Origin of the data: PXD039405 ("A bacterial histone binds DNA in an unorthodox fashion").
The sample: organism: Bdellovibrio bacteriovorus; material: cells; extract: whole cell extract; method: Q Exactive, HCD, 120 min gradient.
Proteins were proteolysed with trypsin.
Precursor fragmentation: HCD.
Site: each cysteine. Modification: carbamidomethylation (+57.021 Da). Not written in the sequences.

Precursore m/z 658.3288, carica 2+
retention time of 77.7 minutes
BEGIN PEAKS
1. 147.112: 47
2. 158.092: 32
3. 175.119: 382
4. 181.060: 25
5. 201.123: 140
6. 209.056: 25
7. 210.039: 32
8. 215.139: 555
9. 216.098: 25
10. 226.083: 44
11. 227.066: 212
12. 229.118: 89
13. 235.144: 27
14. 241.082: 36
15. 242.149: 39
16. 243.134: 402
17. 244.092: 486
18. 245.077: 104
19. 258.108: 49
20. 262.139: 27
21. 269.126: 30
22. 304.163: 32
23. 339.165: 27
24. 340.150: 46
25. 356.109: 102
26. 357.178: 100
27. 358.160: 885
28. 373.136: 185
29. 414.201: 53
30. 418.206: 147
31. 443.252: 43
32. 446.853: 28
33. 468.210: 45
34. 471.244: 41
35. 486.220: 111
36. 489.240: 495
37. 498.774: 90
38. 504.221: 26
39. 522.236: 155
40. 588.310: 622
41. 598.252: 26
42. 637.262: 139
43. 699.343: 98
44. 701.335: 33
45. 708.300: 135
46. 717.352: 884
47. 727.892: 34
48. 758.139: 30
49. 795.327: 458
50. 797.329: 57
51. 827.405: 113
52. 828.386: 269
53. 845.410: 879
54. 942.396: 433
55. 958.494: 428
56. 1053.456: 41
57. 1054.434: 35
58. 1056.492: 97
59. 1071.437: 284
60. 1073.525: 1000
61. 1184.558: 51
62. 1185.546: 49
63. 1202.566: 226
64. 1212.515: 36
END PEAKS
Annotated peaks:
175.119,y1
304.163,y2
418.206,y3
489.240,y4
588.310,y5
717.352,y6
845.410,y7
958.494,y8
1073.525,y9
1202.566,y10
243.134,b2
358.160,b3
471.244,b4
158.092,y1-NH3
699.343,y6-H2O
828.386,y7-NH3
414.201,y7-H2O++
1056.492,y9-NH3
1184.558,y10-H2O
1185.546,y10-NH3
340.150,b3-H2O
215.139,a2
443.252,a4
201.123,internal DL-CO
216.098,internal NE-CO
226.083,internal NE-H2O
227.066,internal ED-H2O
229.118,internal DL
242.149,internal LQ
244.092,internal NE
245.077,internal ED
258.108,internal QE
357.178,internal DLQ
486.220,internal EDLQ
Likeliest peptide: IEDLQEVANER
Est. probability: 99%
Other possibilities: none found
Mods: none | Theoretical neutral mass: 1314.6416 Da | Cleavages seen: 10 of 10 | Protein: Ribonuclease Y 2 (rny2, Q6ML54) | Taxon: Bdellovibrio bacteriovorus | Measured neutral mass: 1314.643 Da